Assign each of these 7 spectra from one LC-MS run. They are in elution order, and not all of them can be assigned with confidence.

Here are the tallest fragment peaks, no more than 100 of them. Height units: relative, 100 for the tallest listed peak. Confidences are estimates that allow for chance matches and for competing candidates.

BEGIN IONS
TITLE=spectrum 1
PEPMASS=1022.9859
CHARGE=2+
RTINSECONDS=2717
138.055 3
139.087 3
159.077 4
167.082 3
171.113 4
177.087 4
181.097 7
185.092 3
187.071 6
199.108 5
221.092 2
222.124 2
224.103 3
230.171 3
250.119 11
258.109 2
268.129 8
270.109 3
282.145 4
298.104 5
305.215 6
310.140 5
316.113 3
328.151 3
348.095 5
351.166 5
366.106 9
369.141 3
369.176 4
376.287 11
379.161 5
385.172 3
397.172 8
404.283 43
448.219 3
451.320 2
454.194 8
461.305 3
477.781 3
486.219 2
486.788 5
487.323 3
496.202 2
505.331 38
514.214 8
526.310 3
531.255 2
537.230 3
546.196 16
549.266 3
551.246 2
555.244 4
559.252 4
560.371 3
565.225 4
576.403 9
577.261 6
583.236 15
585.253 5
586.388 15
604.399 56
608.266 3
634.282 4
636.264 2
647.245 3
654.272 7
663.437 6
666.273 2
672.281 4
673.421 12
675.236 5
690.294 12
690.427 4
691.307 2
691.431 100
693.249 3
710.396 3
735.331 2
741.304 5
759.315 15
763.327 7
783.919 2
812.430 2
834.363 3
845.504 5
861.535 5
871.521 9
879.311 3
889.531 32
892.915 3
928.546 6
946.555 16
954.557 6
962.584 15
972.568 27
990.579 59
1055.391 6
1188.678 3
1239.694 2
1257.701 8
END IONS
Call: [+304.2071]-VTVSPTTPTS[+79.9663]PTEGEAS
Confidence in the match: very high
PTMs: a TMTpro tag on the N-terminus and phosphorylation on S10
Termini: one end was not made by the enzyme
What each peak is: 159.077 -> y2-H2O; 167.082 -> int SP-H2O; 171.113 -> int PT-CO; 177.087 -> y2; 181.097 -> int PT-H2O; 185.092 -> int SP; 187.071 -> int EG; 199.108 -> int PT; 258.109 -> int GEA; 298.104 -> int EGE-H2O; 305.215 -> whole tag; 310.140 -> int PTE-H2O; 316.113 -> int EGE; 328.151 -> int PTE; 348.095 -> int PTS[+79.9663]-H2O; 366.106 -> int PTS[+79.9663]; 376.287 -> a1; 385.172 -> int PTEG; 404.283 -> b1; 487.323 -> b2-H2O; 505.331 -> b2; 514.214 -> int PTEGE; 576.403 -> a3; 585.253 -> int PTEGEA; 586.388 -> b3-H2O; 604.399 -> b3; 663.437 -> a4; 672.281 -> y7-H2O; 673.421 -> b4-H2O; 690.294 -> y7; 691.431 -> b4; 693.249 -> int PTS[+79.9663]PTE; 759.315 -> y8-H3PO4; 861.535 -> a6; 871.521 -> b6-H2O; 889.531 -> b6; 962.584 -> a7; 972.568 -> b7-H2O; 990.579 -> b7; 1055.391 -> y10; 1188.678 -> b9; 1257.701 -> b10-H3PO4

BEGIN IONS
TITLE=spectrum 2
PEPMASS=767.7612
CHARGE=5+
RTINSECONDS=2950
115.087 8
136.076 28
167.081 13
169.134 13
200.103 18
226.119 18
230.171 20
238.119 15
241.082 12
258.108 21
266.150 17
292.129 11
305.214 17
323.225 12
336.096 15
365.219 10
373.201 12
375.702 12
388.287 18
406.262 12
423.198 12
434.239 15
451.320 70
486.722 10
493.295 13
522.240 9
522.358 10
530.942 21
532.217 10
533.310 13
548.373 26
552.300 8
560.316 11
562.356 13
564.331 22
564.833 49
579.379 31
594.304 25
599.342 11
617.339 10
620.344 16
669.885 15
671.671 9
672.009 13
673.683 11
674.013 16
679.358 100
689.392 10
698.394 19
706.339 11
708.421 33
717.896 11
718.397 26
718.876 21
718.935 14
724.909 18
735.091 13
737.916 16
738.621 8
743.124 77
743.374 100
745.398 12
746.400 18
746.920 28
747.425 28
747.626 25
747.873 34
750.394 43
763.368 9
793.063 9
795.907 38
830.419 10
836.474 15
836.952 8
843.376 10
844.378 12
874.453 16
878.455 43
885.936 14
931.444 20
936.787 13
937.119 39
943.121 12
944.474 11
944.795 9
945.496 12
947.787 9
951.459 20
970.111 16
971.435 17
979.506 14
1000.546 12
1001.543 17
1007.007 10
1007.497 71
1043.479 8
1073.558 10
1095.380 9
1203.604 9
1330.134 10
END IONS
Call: [+304.2071]-TSADAQEPASPVVS[+79.9663]PQQS[+79.9663]PPTS[+79.9663]PHTWRK[+304.2071]
Confidence in the match: low
Could also be: [+304.2071]-TSADAQEPAS[+79.9663]PVVSPQQS[+79.9663]PPTS[+79.9663]PHTWRK[+304.2071] (low)
What each peak is for the first candidate: 258.108 -> int ADA; 305.214 -> whole tag; 406.262 -> b1; 451.320 -> y1; 493.295 -> b2; 530.942 -> y10^3; 564.331 -> b3; 564.833 -> y6^2; 599.342 -> y7-H3PO4^2; 679.358 -> b4; 698.394 -> y9-H3PO4^2; 746.920 -> y10-H3PO4^2; 747.425 -> y10-H3PO4^2 13C; 750.394 -> b5; 795.907 -> y10^2; 830.419 -> y11-H3PO4^2; 878.455 -> b6; 979.506 -> a7; 1007.007 -> y14-H3PO4^2; 1007.497 -> b7

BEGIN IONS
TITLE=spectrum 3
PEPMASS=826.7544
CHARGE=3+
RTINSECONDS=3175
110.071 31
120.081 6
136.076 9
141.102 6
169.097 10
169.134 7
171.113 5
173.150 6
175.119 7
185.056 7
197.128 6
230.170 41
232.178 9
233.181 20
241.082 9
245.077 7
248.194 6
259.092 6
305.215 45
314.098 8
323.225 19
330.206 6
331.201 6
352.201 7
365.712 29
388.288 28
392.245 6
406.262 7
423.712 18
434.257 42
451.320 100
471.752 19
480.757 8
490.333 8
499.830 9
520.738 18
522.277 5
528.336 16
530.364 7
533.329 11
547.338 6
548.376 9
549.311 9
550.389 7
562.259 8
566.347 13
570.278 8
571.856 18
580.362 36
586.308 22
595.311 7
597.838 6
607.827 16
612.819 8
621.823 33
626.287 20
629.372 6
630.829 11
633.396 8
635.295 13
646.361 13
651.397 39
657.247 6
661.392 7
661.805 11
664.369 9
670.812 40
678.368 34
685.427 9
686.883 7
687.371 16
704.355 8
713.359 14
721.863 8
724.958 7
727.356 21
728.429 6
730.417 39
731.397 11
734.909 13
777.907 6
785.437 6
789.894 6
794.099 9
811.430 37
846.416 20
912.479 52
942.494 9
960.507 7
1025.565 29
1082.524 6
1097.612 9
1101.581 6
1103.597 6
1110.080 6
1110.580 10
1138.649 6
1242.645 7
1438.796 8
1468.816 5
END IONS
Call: [+304.2071]-ARES[+79.9663]PDTQALLTC[+57.0215]AEK[+304.2071]
Confidence in the match: very high
PTMs: a TMTpro tag on the N-terminus, phosphorylation on S4, carbamidomethylation on C13 and a TMTpro tag on K16
Termini: one end was not made by the enzyme
What each peak is: 305.215 -> whole tag; 331.201 -> b3^2; 365.712 -> b4-H3PO4^2; 451.320 -> y1; 471.752 -> b6-H3PO4^2; 520.738 -> b6^2; 522.277 -> b7-H3PO4^2; 562.259 -> b7-H2O^2; 580.362 -> y2; 586.308 -> b8-H3PO4^2; 621.823 -> b9-H3PO4^2; 626.287 -> b8-H2O^2; 633.396 -> a3; 635.295 -> b8^2; 651.397 -> y3; 661.392 -> b3; 661.805 -> b9-H2O^2; 670.812 -> b9^2; 678.368 -> b10-H3PO4^2; 727.356 -> b10^2; 730.417 -> b4-H3PO4; 734.909 -> b11-H3PO4^2; 785.437 -> b12-H3PO4^2; 794.099 -> prec-H3PO4^3; 811.430 -> y4; 912.479 -> y5; 942.494 -> b6-H3PO4; 1025.565 -> y6; 1138.649 -> y7; 1242.645 -> b9-H3PO4; 1438.796 -> y10; 1468.816 -> b11-H3PO4

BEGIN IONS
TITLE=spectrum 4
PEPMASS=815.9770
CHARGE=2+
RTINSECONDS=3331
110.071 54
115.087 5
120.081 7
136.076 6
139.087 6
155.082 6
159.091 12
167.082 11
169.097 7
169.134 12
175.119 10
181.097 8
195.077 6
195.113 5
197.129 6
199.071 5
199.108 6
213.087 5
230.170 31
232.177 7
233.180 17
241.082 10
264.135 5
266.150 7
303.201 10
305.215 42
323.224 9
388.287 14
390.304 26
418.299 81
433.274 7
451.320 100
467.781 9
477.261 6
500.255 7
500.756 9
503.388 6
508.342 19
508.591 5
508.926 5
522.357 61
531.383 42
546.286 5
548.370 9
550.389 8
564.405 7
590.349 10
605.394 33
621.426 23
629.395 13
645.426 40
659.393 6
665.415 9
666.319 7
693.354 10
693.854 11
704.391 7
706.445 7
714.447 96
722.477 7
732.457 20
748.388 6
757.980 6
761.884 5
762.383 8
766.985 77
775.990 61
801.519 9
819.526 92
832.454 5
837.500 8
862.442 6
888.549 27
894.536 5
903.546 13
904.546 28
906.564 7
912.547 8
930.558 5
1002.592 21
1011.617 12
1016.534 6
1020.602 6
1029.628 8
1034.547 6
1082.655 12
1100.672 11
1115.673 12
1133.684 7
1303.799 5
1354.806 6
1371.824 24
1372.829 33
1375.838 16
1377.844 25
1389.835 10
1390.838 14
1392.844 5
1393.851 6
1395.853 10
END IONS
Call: [+304.2071]-LLNS[+79.9663]PTVAK[+304.2071]
Confidence in the match: very high
PTMs: a TMTpro tag on the N-terminus, phosphorylation on S4 and a TMTpro tag on K9
Termini: one end was not made by the enzyme
What each peak is: 181.097 -> int PT-H2O; 199.108 -> int PT; 305.215 -> whole tag; 390.304 -> a1; 418.299 -> b1; 451.320 -> y1; 503.388 -> a2; 522.357 -> y2; 531.383 -> b2; 621.426 -> y3; 645.426 -> b3; 714.447 -> b4-H3PO4; 722.477 -> y4; 766.985 -> prec-H3PO4^2; 801.519 -> y5-H2O; 819.526 -> y5; 888.549 -> y6-H3PO4; 912.547 -> b6-H3PO4; 1002.592 -> y7-H3PO4; 1011.617 -> b7-H3PO4; 1082.655 -> b8-H3PO4; 1115.673 -> y8-H3PO4

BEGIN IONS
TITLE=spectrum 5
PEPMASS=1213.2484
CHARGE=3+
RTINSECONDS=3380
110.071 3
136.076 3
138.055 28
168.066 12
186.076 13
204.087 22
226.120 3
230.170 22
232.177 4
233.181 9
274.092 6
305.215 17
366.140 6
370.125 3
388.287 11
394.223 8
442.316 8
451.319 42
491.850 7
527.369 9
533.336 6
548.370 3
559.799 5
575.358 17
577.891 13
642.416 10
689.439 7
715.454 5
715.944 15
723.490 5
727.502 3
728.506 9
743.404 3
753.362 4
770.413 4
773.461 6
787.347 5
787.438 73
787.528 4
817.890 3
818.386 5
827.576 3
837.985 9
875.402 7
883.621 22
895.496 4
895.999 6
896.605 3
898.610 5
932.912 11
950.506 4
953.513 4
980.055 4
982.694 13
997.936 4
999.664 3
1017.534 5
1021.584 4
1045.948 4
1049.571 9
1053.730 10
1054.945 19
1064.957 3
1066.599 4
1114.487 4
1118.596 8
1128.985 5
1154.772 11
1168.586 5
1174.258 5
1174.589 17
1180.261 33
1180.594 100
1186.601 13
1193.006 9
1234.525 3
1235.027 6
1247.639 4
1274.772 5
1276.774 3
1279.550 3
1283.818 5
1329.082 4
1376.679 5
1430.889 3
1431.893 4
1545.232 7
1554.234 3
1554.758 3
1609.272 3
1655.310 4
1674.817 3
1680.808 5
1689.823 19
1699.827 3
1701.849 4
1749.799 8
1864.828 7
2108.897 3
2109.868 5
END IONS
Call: [+304.2071]-NRPDYVS[+79.9663]EEEEDDEDFETAVK[+304.2071]K[+304.2071] picked at isotope +1
Confidence in the match: very high
PTMs: a TMTpro tag on the N-terminus, phosphorylation on S7, a TMTpro tag on K21 and a TMTpro tag on K22
What each peak is: 136.076 -> Y immonium; 305.215 -> whole tag; 394.223 -> b4^2; 442.316 -> y2^2; 451.319 -> y1; 491.850 -> y3^2; 527.369 -> y4^2; 559.799 -> b7-H3PO4^2; 575.358 -> b2; 577.891 -> y5^2; 642.416 -> y6^2; 715.944 -> y7^2; 753.362 -> b10-H3PO4^2; 770.413 -> b4-NH3; 773.461 -> y8^2; 787.438 -> b4; 817.890 -> b11-H3PO4^2; 818.386 -> b11-H3PO4^2 13C; 837.985 -> y9^2; 875.402 -> b12-H3PO4^2; 883.621 -> y2; 895.496 -> y10^2; 895.999 -> y10^2 13C; 932.912 -> b13-H3PO4^2; 950.506 -> b5; 982.694 -> y3; 1017.534 -> y12^2; 1049.571 -> b6; 1053.730 -> y4; 1054.945 -> b15-H3PO4^2; 1118.596 -> b7-H3PO4; 1154.772 -> y5; 1180.261 -> prec-H3PO4^3; 1180.594 -> prec-H3PO4^3 13C; 1193.006 -> b17-H3PO4^2; 1247.639 -> b8-H3PO4; 1283.818 -> y6; 1376.679 -> b9-H3PO4; 1430.889 -> y7; 1431.893 -> y7 13C; 1749.799 -> b12-H3PO4; 1864.828 -> b13-H3PO4; 2108.897 -> b15-H3PO4

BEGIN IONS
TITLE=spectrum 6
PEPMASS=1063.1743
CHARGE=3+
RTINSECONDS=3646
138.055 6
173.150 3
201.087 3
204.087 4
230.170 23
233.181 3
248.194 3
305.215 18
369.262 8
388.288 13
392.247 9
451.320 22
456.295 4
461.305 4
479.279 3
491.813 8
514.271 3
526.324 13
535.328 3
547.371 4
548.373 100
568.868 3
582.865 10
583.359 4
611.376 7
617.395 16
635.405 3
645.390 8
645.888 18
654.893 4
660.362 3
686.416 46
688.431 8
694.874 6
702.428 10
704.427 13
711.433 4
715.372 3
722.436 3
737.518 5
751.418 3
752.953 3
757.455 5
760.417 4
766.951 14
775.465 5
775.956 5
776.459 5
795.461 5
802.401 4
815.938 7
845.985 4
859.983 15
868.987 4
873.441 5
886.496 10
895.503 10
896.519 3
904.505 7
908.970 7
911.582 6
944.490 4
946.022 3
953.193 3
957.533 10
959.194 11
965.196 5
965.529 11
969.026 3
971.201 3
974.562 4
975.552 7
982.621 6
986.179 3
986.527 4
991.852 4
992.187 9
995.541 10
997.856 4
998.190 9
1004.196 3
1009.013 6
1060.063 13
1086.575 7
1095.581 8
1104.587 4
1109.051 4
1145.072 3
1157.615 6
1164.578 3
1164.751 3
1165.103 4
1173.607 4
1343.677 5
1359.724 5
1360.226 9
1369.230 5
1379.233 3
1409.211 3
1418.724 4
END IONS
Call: [+304.2071]-SSK[+304.2071]AS[+79.9663]LGS[+79.9663]LEGEAEAEASS[+79.9663]PK[+304.2071]
Confidence in the match: high
PTMs: a TMTpro tag on the N-terminus, a TMTpro tag on K3, phosphorylation on S5, phosphorylation on S8, phosphorylation on S19 and a TMTpro tag on K21
What each peak is: 305.215 -> whole tag; 392.247 -> b1; 451.320 -> y1; 456.295 -> b3^2; 479.279 -> b2; 491.813 -> b4^2; 526.324 -> b5-H3PO4^2; 548.373 -> y2; 582.865 -> b6-H3PO4^2; 611.376 -> b7-H3PO4^2; 617.395 -> y3-H3PO4; 660.362 -> b7^2; 694.874 -> b8-H3PO4^2; 704.427 -> y4-H3PO4; 715.372 -> y3; 751.418 -> b9-H3PO4^2; 775.465 -> y5-H3PO4; 802.401 -> y4; 815.938 -> b10-H3PO4^2; 873.441 -> y5; 904.505 -> y6-H3PO4; 908.970 -> b12-H3PO4^2; 911.582 -> b3; 944.490 -> b13-H3PO4^2; 975.552 -> y7-H3PO4; 982.621 -> b4; 1009.013 -> b14-H3PO4^2; 1104.587 -> y8-H3PO4; 1109.051 -> b16-H3PO4^2

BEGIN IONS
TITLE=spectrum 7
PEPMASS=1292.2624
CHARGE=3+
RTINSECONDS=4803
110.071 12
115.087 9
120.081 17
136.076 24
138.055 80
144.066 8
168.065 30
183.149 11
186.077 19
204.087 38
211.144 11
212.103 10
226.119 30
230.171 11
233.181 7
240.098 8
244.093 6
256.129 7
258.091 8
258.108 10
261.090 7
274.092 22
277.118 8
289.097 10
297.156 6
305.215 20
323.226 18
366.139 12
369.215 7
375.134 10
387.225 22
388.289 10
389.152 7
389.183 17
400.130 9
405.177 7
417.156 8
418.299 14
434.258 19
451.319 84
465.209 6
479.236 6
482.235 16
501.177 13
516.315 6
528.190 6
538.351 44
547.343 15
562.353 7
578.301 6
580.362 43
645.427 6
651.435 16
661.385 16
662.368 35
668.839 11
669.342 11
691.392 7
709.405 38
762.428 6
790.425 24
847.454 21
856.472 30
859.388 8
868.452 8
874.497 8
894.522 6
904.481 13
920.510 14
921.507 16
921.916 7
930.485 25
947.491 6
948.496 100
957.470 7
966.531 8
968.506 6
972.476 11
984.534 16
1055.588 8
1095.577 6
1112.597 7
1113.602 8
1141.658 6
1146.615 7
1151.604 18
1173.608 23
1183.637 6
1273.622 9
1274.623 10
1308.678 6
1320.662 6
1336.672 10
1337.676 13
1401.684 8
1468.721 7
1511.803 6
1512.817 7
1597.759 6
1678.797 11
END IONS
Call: [+304.2071]-ELDQGTPQYMEN[+0.9840]MEQVFEQC[+57.0215]QQFEEK[+304.2071]
Confidence in the match: moderate
Could also be: [+304.2071]-ELDQGTPQYMENMEQVFEQ[+0.9840]C[+57.0215]QQFEEK[+304.2071] (very low)
What each peak is for the first candidate: 120.081 -> F immonium; 136.076 -> Y immonium; 256.129 -> int GTP; 305.215 -> whole tag; 389.152 -> int MEQ; 389.183 -> int PQY; 405.177 -> int FEQ; 417.156 -> int QC[+57.0215]Q; 434.258 -> b1; 451.319 -> y1; 547.343 -> b2; 562.353 -> y2-H2O; 580.362 -> y2; 662.368 -> b3; 691.392 -> y3-H2O; 709.405 -> y3; 762.428 -> a4; 790.425 -> b4; 847.454 -> b5; 856.472 -> y4; 930.485 -> b6-H2O; 948.496 -> b6; 966.531 -> y5-H2O; 984.534 -> y5; 1095.577 -> y6-NH3; 1112.597 -> y6; 1113.602 -> y6 13C; 1173.608 -> b8; 1308.678 -> a9; 1336.672 -> b9; 1337.676 -> b9 13C

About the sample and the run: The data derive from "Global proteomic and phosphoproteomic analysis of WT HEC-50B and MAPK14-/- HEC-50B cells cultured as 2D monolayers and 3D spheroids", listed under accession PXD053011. The sample under study is from Homo sapiens. CSK lysis, reduction/alkylation, LysC/trypsin digestion, TMTpro 16plex labelling, pooling, high pH reversed-phase fractionation, Fe-NTA phosphopeptide enrichment; nanoLC on Aurora C18, 100 min gradient, Orbitrap Exploris 480 turboTMTpro, HCD. Experimental condition: strain: HEC-50B; material: cells; time: 12 days culture; extract: phosphopeptides (Fe-NTA enrichment); mixed conditions: wild type and MAPK14 knockout, 2D monolayer and 3D spheroid; fraction: 2. Enzymatic digestion was performed using trypsin. Recorded with HCD fragmentation (instrument: Orbitrap Exploris 480).